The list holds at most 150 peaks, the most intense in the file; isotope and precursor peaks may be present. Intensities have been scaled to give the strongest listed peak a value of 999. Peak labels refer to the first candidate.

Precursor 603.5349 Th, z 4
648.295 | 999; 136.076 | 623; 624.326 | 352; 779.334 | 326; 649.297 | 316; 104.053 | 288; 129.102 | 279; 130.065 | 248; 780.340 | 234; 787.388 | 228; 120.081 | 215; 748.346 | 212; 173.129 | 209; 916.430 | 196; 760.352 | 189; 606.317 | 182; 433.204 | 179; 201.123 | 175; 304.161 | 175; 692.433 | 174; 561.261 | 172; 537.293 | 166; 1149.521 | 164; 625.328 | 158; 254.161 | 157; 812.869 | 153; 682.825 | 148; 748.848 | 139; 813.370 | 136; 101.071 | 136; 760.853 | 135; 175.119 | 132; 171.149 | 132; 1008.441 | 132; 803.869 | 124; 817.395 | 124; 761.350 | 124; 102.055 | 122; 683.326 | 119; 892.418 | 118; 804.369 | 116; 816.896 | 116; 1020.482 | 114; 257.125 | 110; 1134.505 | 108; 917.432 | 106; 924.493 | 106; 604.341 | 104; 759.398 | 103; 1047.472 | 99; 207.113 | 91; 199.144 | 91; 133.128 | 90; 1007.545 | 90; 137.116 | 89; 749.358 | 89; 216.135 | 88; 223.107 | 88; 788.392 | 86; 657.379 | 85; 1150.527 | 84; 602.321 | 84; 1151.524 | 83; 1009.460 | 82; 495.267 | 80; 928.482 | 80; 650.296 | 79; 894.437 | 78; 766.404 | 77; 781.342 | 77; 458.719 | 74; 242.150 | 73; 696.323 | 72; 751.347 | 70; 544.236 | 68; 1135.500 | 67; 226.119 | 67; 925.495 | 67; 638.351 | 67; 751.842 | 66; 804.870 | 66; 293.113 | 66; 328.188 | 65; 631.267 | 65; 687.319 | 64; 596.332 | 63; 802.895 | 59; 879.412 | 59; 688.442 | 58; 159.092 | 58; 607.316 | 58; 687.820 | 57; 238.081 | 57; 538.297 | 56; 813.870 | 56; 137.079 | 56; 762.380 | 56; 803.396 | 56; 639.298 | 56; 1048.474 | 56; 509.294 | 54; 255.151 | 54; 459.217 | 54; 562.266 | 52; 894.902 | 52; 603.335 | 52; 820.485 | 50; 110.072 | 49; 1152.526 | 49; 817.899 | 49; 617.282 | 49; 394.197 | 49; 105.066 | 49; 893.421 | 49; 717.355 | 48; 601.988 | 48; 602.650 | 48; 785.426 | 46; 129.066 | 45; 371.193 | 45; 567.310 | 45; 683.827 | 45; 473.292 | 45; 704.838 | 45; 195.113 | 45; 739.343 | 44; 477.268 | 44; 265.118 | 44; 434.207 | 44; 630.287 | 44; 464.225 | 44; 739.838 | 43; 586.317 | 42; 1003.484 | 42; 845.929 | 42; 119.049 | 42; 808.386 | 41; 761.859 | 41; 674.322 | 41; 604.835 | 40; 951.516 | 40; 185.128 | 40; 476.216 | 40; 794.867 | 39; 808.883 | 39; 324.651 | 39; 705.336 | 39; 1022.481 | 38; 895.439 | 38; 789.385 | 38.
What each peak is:
101.071: immonium Q
102.055: immonium E
104.053: immonium M
136.076: immonium Y
137.079: immonium Y iso1
159.092: immonium W
175.119: y1
195.113: internal-PP
216.135: internal-SK
242.150: internal-QL
254.161: b2
265.118: internal-YE-CO
293.113: internal-YE
304.161: y2
324.651: y5(2+)
371.193: internal-EQL
394.197: b6(2+)
433.204: y3
434.207: y3 iso1
458.719: b7(2+)
459.217: b7(2+) iso1
476.216: internal-EMSK
509.294: a4
537.293: b4
538.297: b4 iso1
544.236: y4-NH3
561.261: y4
562.266: y4 iso1
596.332: a5
606.317: b5-H2O
607.316: b5-H2O iso1
624.326: b5
625.328: b5 iso1
630.287: y5-H2O
631.267: y5-NH3
648.295: y5
649.297: y5 iso1
650.296: y5 iso2
682.825: y11(2+)
683.326: y11(2+) iso1
683.827: y11(2+) iso2
687.319: b11-H2O(2+)
687.820: b11-H2O(2+) iso1
696.323: b11(2+)
739.343: y12-H2O(2+)
739.838: y12-H2O(2+) iso1
748.346: y12(2+)
748.848: y12(2+) iso1
751.347: b12-H2O(2+)
751.842: b12-H2O(2+) iso1
759.398: a6
760.352: b12(2+)
760.853: b12(2+) iso1
761.350: b12(2+) iso2
761.859: b12(2+) iso3
779.334: y6
780.340: y6 iso1
781.342: y6 iso2
787.388: b6
788.392: b6 iso1
803.869: y13-H2O(2+)
804.369: y13-H2O(2+) iso1
804.870: y13-H2O(2+) iso2
808.386: b13-NH3(2+)
808.883: b13-NH3(2+) iso1
812.869: y13(2+)
813.370: y13(2+) iso1
813.870: y13(2+) iso2
816.896: b13(2+)
817.395: b13(2+) iso1
817.899: b13(2+) iso2
892.418: y7
893.421: y7 iso1
916.430: b7
917.432: b7 iso1
1020.482: y8
1047.472: b8
1048.474: b8 iso1
1134.505: b9
1135.500: b9 iso1
1149.521: y9
1150.527: y9 iso1
1151.524: y9 iso2
1152.526: y9 iso3
Best match: RPPWSYEMSKEQLMSQEER, confident, 99%
Modified residues: none
Formula: C103H159N29O34S2
Cleavages seen: 16 of 18
Protein match: Guanine nucleotide-binding protein-like 1 (GNL1, P36915)
Residues: 132-150
Species: Homo sapiens
Order taken from the database: R1-P2, P3-W4

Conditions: The sample comes from Homo sapiens. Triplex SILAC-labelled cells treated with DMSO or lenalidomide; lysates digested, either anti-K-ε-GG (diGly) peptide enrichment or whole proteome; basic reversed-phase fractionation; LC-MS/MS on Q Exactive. The sample: extract: whole proteome; method: triplex SILAC (light/medium/heavy), basic reversed-phase fractionation, Q Exactive; silac mix: light DMSO, medium lenalidomide 1 uM, heavy lenalidomide 10 uM; fraction: 05. Proteolysis: trypsin. The spectra were recorded with HCD fragmentation.